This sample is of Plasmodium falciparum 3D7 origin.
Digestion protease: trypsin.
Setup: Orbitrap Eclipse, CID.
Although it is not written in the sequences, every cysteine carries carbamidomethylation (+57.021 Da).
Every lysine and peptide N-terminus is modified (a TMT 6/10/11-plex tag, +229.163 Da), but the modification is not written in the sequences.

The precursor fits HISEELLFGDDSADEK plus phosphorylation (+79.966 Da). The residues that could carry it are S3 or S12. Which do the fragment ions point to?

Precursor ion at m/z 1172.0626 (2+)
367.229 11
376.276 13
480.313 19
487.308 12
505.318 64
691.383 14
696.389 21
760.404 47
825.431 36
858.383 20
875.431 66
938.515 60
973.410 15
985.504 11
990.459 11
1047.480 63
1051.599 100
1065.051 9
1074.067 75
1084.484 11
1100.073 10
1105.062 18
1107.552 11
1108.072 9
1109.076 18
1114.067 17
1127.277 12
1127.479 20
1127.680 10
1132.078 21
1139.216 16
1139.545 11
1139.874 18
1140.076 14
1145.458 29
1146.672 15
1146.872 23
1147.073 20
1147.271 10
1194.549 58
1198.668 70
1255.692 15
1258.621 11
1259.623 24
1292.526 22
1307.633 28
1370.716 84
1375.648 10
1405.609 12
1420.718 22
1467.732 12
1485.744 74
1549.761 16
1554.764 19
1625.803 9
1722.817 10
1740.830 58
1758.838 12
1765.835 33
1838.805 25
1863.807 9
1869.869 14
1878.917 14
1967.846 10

It is on S12, making the peptide HISEELLFGDDS[Phospho]ADEK. b7 at 1051.599, b10 at 1370.716 and b11 at 1485.744 will fit S12 but will not fit S3.

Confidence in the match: near certain
Peak annotations:
1051.60 → b7
1370.72 → b10
1485.74 → b11
1198.67 → b8
875.43 → y6-H3PO4
505.32 → y2
1047.48 → y8-H3PO4
938.52 → b6
1740.83 → b14-H3PO4
1194.55 → y9-H3PO4
760.40 → y5-H3PO4
825.43 → b5
1765.84 → y14-H3PO4
1145.46 → y8
1307.63 → y10-H3PO4
1838.81 → b14
1292.53 → y9
1420.72 → y11-H3PO4
696.39 → b4
858.38 → y5
480.31 → b2
1554.76 → b12-H3PO4
1549.76 → y12-H3PO4
1255.69 → b9
973.41 → y6
1869.87 → b15-H3PO4
1878.92 → y15-H3PO4
691.38 → y4
376.28 → y1
487.31 → y2-H2O
1467.73 → b11-H2O
1405.61 → y10
367.23 → b1
990.46 → y7-H3PO4
1967.85 → b15
1863.81 → y14
1625.80 → b13-H3PO4